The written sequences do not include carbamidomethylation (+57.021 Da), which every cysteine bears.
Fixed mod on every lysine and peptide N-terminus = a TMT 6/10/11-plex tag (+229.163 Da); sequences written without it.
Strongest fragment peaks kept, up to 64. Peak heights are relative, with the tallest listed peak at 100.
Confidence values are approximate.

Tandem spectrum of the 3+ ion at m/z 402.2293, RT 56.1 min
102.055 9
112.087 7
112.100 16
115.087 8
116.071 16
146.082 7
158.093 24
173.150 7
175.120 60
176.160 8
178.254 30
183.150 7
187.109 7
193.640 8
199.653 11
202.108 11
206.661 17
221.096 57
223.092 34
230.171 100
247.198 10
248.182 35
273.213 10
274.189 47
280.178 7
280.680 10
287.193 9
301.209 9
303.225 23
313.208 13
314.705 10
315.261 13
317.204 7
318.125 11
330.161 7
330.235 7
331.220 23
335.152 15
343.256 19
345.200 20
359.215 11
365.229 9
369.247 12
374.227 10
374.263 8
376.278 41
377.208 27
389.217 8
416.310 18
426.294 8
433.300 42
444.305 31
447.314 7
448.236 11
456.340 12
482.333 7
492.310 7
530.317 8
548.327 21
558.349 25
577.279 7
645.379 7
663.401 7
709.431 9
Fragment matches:
y1: 175.120
y2: 335.152
y3: 448.236
y4: 577.279
b1++: 193.640
b3++: 314.705
y1-NH3: 158.093
y2-NH3: 318.125
b2-NH3: 482.333
Imm-E: 102.055
Imm-R-NH3: 112.087
intact tag: 230.171
Match: RIEELCR
P(correct): 90%
Could also be: -
PTMs: only the fixed ones
Calculated mass: 1203.6597 Da
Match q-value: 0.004
Protein match: Transcriptional regulator, XRE family (Dhaf_0506, B8FU24)
Location: 10-16
Species: Desulfitobacterium hafniense
Order taken from the database: I2-E3

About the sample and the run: Species: Desulfitobacterium hafniense DCB-2. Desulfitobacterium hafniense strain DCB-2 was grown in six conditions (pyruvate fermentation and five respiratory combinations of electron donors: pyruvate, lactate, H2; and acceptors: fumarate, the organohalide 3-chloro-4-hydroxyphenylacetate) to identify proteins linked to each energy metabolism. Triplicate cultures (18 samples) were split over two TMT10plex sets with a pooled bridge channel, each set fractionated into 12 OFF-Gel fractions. Sample conditions: strain: DCB-2; material: cells; extract: OFF-Gel peptide fraction; fraction: 06. Proteins were subjected to digestion with trypsin. Precursors were fragmented using HCD; instrument: Orbitrap Fusion Lumos.